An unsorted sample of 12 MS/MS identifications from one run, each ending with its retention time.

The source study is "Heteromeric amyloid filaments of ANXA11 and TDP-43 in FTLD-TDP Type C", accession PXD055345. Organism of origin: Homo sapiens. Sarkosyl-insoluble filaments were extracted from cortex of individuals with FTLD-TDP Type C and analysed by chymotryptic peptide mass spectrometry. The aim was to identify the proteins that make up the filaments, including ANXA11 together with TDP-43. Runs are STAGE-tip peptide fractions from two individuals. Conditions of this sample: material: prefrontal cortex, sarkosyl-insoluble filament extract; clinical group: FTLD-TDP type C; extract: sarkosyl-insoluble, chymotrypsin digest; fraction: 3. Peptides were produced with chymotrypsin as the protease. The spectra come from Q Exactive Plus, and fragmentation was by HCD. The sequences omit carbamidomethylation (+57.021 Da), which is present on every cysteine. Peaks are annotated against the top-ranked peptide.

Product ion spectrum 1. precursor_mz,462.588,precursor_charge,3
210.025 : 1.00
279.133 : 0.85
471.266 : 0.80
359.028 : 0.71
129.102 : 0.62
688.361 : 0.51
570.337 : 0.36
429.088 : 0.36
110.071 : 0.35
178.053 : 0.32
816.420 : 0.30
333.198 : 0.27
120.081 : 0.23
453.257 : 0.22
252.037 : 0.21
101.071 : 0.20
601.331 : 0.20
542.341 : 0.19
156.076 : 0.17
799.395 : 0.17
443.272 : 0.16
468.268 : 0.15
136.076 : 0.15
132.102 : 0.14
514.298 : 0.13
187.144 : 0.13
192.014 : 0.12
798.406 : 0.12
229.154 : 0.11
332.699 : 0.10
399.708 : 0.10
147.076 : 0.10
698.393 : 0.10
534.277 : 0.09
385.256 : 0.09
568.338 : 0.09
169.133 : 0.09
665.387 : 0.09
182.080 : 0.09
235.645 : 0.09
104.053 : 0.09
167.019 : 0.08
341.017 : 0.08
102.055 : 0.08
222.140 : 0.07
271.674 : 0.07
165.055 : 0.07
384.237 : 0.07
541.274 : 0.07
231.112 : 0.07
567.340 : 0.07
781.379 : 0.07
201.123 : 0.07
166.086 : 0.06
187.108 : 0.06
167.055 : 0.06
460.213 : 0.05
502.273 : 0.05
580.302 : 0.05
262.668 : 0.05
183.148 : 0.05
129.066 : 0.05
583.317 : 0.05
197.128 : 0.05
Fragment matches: 132.102 y1 | 229.154 y2 | 385.256 y3 | 514.298 y4 | 601.331 y5 | 688.361 y6 | 816.420 y7 | 384.237 b3 | 471.266 b4 | 570.337 b5 | 698.393 b6 | 583.317 y5-H2O | 798.406 y7-H2O | 799.395 y7-NH3 | 399.708 y7-H2O^2+ | 453.257 b4-H2O | 443.272 a4 | 542.341 a5 | 460.213 internal-SSER | 101.071 imm(Q) | 102.055 imm(E)
Candidate: RLNSVQSSERPL
Estimated confidence: high, 99%
Other contenders: nothing close
tR = 30.4 min

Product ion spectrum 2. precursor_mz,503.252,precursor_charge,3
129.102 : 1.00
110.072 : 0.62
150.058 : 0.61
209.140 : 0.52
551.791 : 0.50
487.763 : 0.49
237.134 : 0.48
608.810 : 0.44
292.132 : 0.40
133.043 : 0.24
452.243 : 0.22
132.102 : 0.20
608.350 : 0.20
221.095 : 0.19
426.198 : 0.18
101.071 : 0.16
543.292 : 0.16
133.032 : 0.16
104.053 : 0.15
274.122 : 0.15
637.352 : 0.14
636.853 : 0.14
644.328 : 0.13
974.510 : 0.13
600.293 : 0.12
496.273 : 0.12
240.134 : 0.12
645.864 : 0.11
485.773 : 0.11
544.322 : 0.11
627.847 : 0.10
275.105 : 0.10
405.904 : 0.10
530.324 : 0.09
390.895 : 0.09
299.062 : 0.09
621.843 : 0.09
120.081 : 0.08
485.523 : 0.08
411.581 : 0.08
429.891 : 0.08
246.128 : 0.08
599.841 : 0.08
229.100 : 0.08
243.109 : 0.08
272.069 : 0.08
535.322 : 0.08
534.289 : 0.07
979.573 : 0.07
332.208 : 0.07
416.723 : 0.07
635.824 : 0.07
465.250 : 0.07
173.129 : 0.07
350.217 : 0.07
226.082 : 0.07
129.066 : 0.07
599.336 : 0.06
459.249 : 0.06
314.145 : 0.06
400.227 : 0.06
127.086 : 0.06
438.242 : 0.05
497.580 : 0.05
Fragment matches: 150.058 y1 | 221.095 y2 | 292.132 y3 | 416.723 b7^2+ | 452.243 b8^2+ | 974.510 b9 | 487.763 b9^2+ | 551.791 b10^2+ | 608.810 b11^2+ | 644.328 b12^2+ | 274.122 y3-H2O | 459.249 b4-H2O | 600.293 b11-NH3^2+ | 635.824 b12-NH3^2+ | 497.580 precursor-NH3^3+ | 314.145 internal-AQN | 101.071 imm(Q) | 104.053 imm(M) | 110.072 imm(H)
Candidate: KNPHVQQAAQNAAM
Estimated confidence: high, 99%
Other contenders: nothing close
tR = 19.0 min

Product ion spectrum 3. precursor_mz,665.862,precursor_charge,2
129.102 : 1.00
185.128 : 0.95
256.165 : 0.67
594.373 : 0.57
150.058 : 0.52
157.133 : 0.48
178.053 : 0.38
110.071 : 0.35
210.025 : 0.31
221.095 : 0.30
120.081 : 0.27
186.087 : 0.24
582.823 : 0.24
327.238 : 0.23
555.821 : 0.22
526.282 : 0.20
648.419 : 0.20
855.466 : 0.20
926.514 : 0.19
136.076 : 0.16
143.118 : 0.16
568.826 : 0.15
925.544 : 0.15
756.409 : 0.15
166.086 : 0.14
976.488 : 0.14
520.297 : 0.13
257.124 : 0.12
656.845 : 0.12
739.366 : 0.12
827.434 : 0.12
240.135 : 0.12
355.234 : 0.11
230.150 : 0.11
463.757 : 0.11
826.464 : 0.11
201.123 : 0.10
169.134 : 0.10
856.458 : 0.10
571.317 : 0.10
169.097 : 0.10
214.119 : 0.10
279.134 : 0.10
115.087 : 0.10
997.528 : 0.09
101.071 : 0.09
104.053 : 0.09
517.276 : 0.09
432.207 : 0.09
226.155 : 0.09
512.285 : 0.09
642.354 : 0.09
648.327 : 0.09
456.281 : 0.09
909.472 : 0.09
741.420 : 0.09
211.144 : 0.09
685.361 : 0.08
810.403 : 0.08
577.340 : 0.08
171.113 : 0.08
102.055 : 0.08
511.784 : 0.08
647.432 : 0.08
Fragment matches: 150.058 y1 | 221.095 y2 | 976.488 y9 | 185.128 b2 | 256.165 b3 | 355.234 b4 | 456.281 b5 | 925.544 b9 | 520.297 b10^2+ | 555.821 b11^2+ | 511.784 b10-NH3^2+ | 582.823 b12-NH3^2+ | 157.133 a2 | 327.238 a4 | 257.124 internal-NAA | 101.071 imm(Q) | 104.053 imm(M) | 512.285 b10-NH3^2+ iso1
Candidate: LAAVTKQNVNAAM
Estimated confidence: high, 99%
Other contenders: nothing close
tR = 44.7 min

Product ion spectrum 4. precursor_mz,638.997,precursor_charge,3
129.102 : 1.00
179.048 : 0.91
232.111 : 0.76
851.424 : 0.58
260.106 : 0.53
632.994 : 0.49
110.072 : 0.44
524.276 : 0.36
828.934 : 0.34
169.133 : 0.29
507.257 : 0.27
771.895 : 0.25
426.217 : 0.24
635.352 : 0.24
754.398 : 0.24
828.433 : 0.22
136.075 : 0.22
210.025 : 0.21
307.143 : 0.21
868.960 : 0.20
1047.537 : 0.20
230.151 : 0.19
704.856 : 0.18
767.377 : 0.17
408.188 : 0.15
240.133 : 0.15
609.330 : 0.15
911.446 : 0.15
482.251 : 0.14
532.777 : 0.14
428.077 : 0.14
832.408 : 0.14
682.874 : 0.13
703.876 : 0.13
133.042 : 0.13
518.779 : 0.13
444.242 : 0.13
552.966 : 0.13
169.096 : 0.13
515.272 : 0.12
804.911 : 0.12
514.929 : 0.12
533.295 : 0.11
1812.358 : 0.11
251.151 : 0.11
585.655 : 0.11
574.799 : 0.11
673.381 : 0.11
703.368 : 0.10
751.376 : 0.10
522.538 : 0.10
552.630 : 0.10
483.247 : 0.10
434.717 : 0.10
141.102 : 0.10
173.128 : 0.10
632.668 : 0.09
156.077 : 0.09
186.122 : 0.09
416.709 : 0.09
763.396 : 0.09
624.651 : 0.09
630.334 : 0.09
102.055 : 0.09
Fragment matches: 179.048 y1 | 307.143 y2 | 408.188 y3 | 507.257 y4 | 635.352 y5 | 851.424 y7 | 426.217 y7^2+ | 1047.537 y9 | 524.276 y9^2+ | 574.799 y10^2+ | 703.368 y12^2+ | 771.895 y13^2+ | 828.433 y14^2+ | 552.630 y14^3+ | 260.106 b2 | 767.377 b6 | 434.717 b7^2+ | 483.247 b8^2+ | 532.777 b9^2+ | 704.856 b12^2+ | 754.398 b13^2+ | 804.911 b14^2+ | 868.960 b15^2+ | 515.272 y9-H2O^2+ | 630.334 y11-NH3^2+ | 763.396 y13-NH3^2+ | 133.042 a1 | 232.111 a2 | 632.994 precursor-H2O^3+ | 230.151 internal-KT | 251.151 internal-LH | 444.242 internal-VSEK | 102.055 imm(E) | 110.072 imm(H) | 552.966 y14^3+ iso1 | 828.934 y14^2+ iso1
Candidate: CVLHEKTPVSEKVTKC
Estimated confidence: high, 99%
Other contenders: nothing close
tR = 26.1 min

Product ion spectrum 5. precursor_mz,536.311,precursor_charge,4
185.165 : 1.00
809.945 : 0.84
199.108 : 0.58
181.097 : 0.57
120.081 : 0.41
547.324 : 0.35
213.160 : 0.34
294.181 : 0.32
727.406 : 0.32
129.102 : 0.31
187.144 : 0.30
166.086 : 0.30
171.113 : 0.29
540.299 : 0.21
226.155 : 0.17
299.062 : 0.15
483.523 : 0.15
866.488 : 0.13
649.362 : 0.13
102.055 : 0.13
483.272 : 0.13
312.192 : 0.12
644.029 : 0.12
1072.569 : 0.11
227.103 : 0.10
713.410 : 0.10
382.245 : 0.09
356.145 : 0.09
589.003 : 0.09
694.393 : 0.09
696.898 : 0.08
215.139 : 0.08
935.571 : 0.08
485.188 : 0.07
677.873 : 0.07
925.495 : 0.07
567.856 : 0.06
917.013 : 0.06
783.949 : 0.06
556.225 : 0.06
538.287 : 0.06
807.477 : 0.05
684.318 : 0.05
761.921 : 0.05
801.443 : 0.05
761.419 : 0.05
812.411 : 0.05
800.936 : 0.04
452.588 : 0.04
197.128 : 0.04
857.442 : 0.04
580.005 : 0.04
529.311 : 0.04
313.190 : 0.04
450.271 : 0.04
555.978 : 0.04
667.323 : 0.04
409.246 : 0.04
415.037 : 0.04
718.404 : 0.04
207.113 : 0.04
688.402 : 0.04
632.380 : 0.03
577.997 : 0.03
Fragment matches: 166.086 y1 | 450.271 y4 | 547.324 y5 | 694.393 y6 | 807.477 y7 | 935.571 y8 | 567.856 y10^2+ | 632.380 y11^2+ | 696.898 y12^2+ | 761.419 y13^2+ | 809.945 y14^2+ | 540.299 y14^3+ | 866.488 y15^2+ | 577.997 y15^3+ | 917.013 y16^2+ | 644.029 y17^3+ | 483.272 y17^4+ | 213.160 b2 | 800.936 y14-H2O^2+ | 185.165 a2 | 171.113 internal-PT-CO | 181.097 internal-PT-H2O | 187.144 internal-TI-CO | 197.128 internal-TI-H2O | 199.108 internal-PT | 215.139 internal-TI | 226.155 internal-PK | 227.103 internal-PE | 294.181 internal-LPT-H2O | 312.192 internal-LPT | 356.145 internal-PEE | 382.245 internal-PKGV | 409.246 internal-PTIP | 485.188 internal-PEEE | 538.287 internal-PTIPE | 556.225 internal-PEEEA | 684.318 internal-PEEEAK | 102.055 imm(E) | 120.081 imm(F) | 483.523 y17^4+ iso1 | 761.921 y13^2+ iso1 | 801.443 y14-H2O^2+ iso1
Candidate: VLPTIPEEEAKKLFPKGVF
Estimated confidence: high, 99%
Other contenders: nothing close
tR = 95.6 min

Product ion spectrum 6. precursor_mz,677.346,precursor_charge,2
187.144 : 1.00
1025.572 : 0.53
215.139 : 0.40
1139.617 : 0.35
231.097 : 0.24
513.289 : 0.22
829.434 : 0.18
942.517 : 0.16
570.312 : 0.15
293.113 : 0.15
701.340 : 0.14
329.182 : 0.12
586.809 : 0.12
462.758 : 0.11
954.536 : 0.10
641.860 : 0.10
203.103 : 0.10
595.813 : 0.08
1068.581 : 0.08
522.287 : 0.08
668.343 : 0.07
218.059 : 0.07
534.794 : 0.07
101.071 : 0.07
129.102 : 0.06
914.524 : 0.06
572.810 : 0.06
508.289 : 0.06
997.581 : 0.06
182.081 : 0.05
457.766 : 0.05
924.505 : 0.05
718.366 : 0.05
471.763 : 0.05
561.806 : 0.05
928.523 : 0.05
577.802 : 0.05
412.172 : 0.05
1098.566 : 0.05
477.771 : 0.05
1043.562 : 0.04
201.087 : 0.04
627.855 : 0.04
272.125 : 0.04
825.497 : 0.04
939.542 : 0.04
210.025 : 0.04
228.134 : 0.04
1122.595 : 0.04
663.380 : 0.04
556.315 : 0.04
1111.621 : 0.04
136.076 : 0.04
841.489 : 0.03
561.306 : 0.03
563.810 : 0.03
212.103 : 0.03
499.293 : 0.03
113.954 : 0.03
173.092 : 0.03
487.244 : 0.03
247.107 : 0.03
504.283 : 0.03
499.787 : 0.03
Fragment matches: 182.081 y1 | 412.172 y3 | 218.059 b2 | 487.244 b4 | 701.340 b6 | 829.434 b7 | 942.517 b8 | 471.763 b8^2+ | 1043.562 b9 | 522.287 b9^2+ | 586.809 b10^2+ | 293.113 y2-H2O | 924.505 b8-H2O | 462.758 b8-H2O^2+ | 577.802 b10-H2O^2+ | 914.524 a8 | 668.343 precursor-H2O^2+ | 136.076 imm(Y)
Candidate: GCIRVDKITEY
Estimated confidence: high, 99%
Other contenders: nothing close
tR = 53.1 min

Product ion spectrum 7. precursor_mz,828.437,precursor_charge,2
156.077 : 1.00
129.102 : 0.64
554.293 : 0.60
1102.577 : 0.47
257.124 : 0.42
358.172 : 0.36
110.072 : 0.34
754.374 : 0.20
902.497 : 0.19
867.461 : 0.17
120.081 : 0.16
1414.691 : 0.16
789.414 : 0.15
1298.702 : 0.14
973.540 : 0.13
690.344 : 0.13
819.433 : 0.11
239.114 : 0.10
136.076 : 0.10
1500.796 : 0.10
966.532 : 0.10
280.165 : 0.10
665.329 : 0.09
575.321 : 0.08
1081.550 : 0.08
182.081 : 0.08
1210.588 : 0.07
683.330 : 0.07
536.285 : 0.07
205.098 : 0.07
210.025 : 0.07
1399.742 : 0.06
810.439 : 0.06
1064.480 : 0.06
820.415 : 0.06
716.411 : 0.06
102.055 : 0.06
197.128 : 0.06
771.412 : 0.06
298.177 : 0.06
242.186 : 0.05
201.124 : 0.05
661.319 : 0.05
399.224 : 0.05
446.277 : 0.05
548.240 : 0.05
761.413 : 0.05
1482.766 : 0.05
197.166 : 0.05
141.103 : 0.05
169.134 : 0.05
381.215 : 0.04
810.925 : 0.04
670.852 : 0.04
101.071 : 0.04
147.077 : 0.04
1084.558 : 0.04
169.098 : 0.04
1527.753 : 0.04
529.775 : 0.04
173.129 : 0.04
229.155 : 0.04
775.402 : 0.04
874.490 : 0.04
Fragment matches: 156.077 y1 | 257.124 y2 | 358.172 y3 | 554.293 y5 | 683.330 y6 | 754.374 y7 | 867.461 y8 | 966.532 y9 | 1081.550 y10 | 1210.588 y11 | 1414.691 y13 | 1527.753 y14 | 242.186 b2 | 446.277 b4 | 575.321 b5 | 690.344 b6 | 789.414 b7 | 902.497 b8 | 973.540 b9 | 1102.577 b10 | 1298.702 b12 | 1399.742 b13 | 1500.796 b14 | 239.114 y2-H2O | 536.285 y5-H2O | 665.329 y6-H2O | 771.412 b7-H2O | 1084.558 b10-H2O | 1482.766 b14-H2O | 819.433 precursor-H2O^2+ | 169.134 internal-PV-CO | 173.129 internal-VT-CO | 197.128 internal-PV | 201.124 internal-VT | 205.098 internal-GF | 280.165 internal-PVT-H2O | 298.177 internal-PVT | 399.224 internal-DVIA | 102.055 imm(E) | 110.072 imm(H) | 120.081 imm(F)
Candidate: KLGFEDVIAEPVTTH
Estimated confidence: high, 99%
Other contenders: nothing close
tR = 83.1 min

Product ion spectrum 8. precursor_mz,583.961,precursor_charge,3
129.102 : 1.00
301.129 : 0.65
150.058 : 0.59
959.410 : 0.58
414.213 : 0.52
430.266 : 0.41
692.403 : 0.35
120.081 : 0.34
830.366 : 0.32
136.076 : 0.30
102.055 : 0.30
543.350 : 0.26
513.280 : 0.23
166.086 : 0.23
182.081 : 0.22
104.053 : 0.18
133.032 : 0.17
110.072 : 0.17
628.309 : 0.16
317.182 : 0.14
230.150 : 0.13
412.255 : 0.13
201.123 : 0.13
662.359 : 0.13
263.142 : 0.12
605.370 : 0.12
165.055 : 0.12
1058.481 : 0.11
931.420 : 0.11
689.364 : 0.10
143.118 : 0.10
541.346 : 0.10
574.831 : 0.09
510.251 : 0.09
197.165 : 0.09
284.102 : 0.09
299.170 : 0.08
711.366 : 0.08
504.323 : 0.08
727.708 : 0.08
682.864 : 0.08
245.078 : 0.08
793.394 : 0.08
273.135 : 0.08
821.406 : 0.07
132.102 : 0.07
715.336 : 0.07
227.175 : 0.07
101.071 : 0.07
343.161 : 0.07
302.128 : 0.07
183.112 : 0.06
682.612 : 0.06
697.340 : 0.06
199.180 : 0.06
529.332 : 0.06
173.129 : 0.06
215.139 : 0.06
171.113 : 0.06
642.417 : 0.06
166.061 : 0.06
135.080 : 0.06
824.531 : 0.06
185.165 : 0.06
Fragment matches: 150.058 y1 | 263.142 y2 | 504.323 y4 | 605.370 y5 | 692.403 y6 | 301.129 b2 | 414.213 b3 | 513.280 b4 | 628.309 b5 | 715.336 b6 | 830.366 b7 | 959.410 b8 | 1058.481 b9 | 273.135 a2 | 931.420 a8 | 199.180 internal-IL-CO | 227.175 internal-IL | 230.150 internal-TK | 245.078 internal-DE | 299.170 internal-STK-H2O | 317.182 internal-STK | 430.266 internal-STKI | 102.055 imm(E) | 104.053 imm(M) | 110.072 imm(H) | 136.076 imm(Y)
Candidate: YHIVDSDEVSTKILM
Estimated confidence: high, 99%
Other contenders: nothing close
tR = 83.3 min

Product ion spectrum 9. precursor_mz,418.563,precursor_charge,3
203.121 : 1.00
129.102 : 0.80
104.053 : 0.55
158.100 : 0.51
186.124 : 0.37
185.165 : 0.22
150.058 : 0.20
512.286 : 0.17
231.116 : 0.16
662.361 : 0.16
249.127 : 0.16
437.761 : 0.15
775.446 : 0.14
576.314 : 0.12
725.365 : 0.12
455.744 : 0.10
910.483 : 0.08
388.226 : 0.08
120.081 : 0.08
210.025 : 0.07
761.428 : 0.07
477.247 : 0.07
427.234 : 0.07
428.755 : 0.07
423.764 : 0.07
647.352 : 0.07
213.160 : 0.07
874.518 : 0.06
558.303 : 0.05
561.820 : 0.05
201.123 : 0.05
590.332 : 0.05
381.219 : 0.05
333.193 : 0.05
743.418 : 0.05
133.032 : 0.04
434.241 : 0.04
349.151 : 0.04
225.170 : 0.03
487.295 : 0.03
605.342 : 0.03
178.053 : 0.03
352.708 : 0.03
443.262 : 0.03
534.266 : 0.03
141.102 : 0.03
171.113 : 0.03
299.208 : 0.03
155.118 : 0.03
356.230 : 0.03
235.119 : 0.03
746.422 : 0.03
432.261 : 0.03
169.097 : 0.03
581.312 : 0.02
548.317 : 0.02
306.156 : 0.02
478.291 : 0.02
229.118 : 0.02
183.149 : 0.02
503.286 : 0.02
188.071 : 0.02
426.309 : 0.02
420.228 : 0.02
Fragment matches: 150.058 y1 | 249.127 y2 | 434.241 y4 | 581.312 y5 | 725.365 y7 | 427.234 y8^2+ | 910.483 y9 | 455.744 y9^2+ | 512.286 y10^2+ | 561.820 y11^2+ | 231.116 b2 | 503.286 b10^2+ | 203.121 a2 | 171.113 internal-LG | 185.165 internal-VL-CO | 186.124 internal-GK | 213.160 internal-VL | 299.208 internal-LGK | 333.193 internal-FGK | 349.151 internal-GSFG | 356.230 internal-LGKG | 420.228 internal-KGSF | 432.261 internal-FGKV | 104.053 imm(M) | 120.081 imm(F)
Candidate: MVLGKGSFGKVM
Estimated confidence: high, 99%
Other contenders: nothing close
tR = 66.0 min

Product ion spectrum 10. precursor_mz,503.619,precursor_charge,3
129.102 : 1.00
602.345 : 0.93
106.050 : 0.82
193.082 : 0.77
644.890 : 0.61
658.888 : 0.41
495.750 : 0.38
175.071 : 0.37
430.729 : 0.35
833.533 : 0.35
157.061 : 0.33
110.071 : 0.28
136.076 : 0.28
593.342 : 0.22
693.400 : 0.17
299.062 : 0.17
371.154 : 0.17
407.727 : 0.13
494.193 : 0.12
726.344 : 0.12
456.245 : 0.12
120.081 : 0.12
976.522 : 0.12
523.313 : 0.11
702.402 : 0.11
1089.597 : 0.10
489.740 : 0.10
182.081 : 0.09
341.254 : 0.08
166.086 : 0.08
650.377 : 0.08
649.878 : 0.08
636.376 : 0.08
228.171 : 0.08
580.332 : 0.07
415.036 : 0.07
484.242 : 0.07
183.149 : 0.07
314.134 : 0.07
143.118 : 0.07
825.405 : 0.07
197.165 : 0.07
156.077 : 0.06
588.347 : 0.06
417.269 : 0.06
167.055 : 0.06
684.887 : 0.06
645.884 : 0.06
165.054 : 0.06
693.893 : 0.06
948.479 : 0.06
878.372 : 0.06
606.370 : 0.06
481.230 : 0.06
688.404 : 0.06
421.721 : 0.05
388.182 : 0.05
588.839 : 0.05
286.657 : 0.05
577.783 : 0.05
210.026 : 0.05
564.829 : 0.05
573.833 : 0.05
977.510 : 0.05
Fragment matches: 106.050 y1 | 193.082 y2 | 228.171 b2 | 341.254 b3 | 833.533 b7 | 417.269 b7^2+ | 523.313 b9^2+ | 573.833 b10^2+ | 602.345 b11^2+ | 658.888 b12^2+ | 702.402 b13^2+ | 175.071 y2-H2O | 564.829 b10-H2O^2+ | 593.342 b11-H2O^2+ | 649.878 b12-H2O^2+ | 650.377 b12-NH3^2+ | 693.400 b13-H2O^2+ | 693.893 b13-NH3^2+ | 314.134 internal-PDT | 371.154 internal-PDTG | 484.242 internal-PDTGI | 110.071 imm(H)
Candidate: KVLKQVHPDTGISS
Estimated confidence: high, 99%
Other contenders: nothing close
tR = 23.5 min

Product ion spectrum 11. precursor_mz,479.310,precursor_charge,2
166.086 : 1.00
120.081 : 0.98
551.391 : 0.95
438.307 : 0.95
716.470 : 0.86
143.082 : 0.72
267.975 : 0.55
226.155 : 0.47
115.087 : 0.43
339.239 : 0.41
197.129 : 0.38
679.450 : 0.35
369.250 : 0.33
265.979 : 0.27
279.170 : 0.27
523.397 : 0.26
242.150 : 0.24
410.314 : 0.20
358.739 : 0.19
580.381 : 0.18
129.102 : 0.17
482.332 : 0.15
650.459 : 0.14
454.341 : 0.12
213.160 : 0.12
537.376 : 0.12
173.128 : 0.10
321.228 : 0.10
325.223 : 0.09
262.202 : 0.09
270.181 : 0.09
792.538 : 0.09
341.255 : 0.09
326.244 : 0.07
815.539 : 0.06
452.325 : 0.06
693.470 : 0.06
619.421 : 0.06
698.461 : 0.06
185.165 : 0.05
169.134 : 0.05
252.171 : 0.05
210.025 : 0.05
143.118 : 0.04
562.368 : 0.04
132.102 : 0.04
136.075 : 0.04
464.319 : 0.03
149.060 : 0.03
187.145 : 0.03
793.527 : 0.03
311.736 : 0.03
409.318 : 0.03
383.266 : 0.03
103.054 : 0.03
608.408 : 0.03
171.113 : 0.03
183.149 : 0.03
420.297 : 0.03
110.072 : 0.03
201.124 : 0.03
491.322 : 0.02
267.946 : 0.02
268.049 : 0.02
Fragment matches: 166.086 y1 | 279.170 y2 | 491.322 y4 | 619.421 y5 | 716.470 y6 | 358.739 y6^2+ | 815.539 y7 | 143.082 b2 | 242.150 b3 | 580.381 b6 | 679.450 b7 | 792.538 b8 | 562.368 b6-H2O | 115.087 a2 | 143.118 internal-AV-CO | 169.134 internal-VP-CO | 171.113 internal-AV | 185.165 internal-LV-CO | 197.129 internal-VP | 213.160 internal-LV | 226.155 internal-PK | 325.223 internal-VPK | 326.244 internal-LVL | 339.239 internal-PKL | 341.255 internal-KLV | 438.307 internal-VPKL | 454.341 internal-KLVL | 551.391 internal-PKLVL | 120.081 imm(F)
Candidate: AAVPKLVLF
Estimated confidence: high, 99%
Other contenders: nothing close
tR = 95.8 min

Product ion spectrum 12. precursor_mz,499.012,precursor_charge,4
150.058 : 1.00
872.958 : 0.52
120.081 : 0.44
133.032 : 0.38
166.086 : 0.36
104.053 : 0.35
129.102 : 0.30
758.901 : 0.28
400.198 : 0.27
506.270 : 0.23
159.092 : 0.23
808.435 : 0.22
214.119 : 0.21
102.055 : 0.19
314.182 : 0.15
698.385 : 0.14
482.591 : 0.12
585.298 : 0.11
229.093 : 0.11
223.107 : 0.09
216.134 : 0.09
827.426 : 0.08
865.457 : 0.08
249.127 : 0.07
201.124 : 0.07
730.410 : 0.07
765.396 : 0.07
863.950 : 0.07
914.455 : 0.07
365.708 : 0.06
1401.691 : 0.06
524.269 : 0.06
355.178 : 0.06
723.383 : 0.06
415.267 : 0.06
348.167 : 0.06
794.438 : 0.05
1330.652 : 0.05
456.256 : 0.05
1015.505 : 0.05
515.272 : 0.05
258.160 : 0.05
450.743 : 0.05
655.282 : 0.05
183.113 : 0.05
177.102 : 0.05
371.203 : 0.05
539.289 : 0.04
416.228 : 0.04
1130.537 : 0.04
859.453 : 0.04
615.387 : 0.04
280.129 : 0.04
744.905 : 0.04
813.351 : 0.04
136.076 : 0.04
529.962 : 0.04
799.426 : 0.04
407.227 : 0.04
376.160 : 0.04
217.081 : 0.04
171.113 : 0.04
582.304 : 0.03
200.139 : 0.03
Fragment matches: 150.058 y1 | 249.127 y2 | 216.134 b2 | 415.267 b4 | 615.387 b6 | 730.410 b7 | 365.708 b7^2+ | 416.228 b8^2+ | 524.269 b10^2+ | 723.383 b13^2+ | 482.591 b13^3+ | 758.901 b14^2+ | 506.270 b14^3+ | 808.435 b15^2+ | 539.289 b15^3+ | 872.958 b16^2+ | 582.304 b16^3+ | 407.227 b8-H2O^2+ | 450.743 b9-H2O^2+ | 799.426 b15-H2O^2+ | 863.950 b16-H2O^2+ | 171.113 internal-AV | 183.113 internal-SL-H2O | 200.139 internal-KA | 201.124 internal-SL | 217.081 internal-DT | 456.256 internal-ERAV | 102.055 imm(E) | 104.053 imm(M)
Candidate: SKKASLDTSELERAVEVM
Estimated confidence: high, 99%
Other contenders: nothing close
tR = 87.5 min